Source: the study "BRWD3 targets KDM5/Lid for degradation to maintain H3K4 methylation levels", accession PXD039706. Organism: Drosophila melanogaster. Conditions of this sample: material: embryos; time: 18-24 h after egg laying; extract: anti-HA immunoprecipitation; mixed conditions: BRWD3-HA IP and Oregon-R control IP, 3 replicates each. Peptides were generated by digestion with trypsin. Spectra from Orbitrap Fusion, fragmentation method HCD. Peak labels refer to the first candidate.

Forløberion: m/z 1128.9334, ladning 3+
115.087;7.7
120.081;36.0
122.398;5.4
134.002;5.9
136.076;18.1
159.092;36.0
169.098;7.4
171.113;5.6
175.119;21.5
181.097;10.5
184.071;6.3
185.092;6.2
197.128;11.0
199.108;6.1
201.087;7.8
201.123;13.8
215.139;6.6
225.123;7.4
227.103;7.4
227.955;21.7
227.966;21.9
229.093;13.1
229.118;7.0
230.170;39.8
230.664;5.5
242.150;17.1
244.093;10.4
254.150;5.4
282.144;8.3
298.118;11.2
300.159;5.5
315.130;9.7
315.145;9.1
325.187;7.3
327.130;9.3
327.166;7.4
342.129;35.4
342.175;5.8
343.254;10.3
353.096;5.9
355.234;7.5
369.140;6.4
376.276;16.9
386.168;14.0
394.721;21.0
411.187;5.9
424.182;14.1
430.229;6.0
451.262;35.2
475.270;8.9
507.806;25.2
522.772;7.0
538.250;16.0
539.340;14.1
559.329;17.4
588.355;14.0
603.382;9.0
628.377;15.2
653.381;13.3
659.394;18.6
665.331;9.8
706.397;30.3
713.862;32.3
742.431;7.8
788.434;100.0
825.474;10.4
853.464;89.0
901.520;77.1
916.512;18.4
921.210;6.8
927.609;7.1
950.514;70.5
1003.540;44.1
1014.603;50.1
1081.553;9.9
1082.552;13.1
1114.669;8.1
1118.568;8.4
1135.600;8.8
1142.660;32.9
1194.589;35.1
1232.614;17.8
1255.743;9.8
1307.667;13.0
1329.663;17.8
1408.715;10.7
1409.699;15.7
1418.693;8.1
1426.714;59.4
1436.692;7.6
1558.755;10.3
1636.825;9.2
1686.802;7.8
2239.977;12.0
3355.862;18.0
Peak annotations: {"y_1": 175.119, "intact tag": 230.170, "internal PND": 327.130, "internal ILQ": 355.234, "internal PPND": 424.182, "b_3": 475.270, "b_4": 588.355, "y_5": 603.382, "b_5": 659.394, "y_12++": 665.331, "y_13++": 713.862, "b_6": 788.434, "b_7": 901.520, "y_8": 916.512, "y_9": 1003.540, "b_8": 1014.603, "a_9": 1114.669, "y_10": 1118.568, "b_9": 1142.660, "y_11": 1232.614, "b_10": 1255.743, "y_12": 1329.663, "y_13-H2O": 1408.715, "y_13-NH3": 1409.699, "y_13": 1426.714, "y_15": 1686.802}
Candidate sequences:
1) [TMT6plex]-GSTIAEILQLTGVSVEMPPNDSPSETITLR: 99%
Mods: a TMT 6/10/11-plex tag on the N-terminus | Chemical formula: C143[13C]4H247N36[15N]O51S | Precursor error: +2.6 ppm | Matched intensity: 40% | Backbone bonds with an ion: 17 of 29 | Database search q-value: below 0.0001 | Source protein: Drosophila dodeca-satellite protein 1 (Dp1, Q9U982) | Species: Drosophila melanogaster | Measured neutral mass: 3383.778 Da | Order taken from the database: G1-T3, T11-V15, E16-M17, P23-E25, T26-L29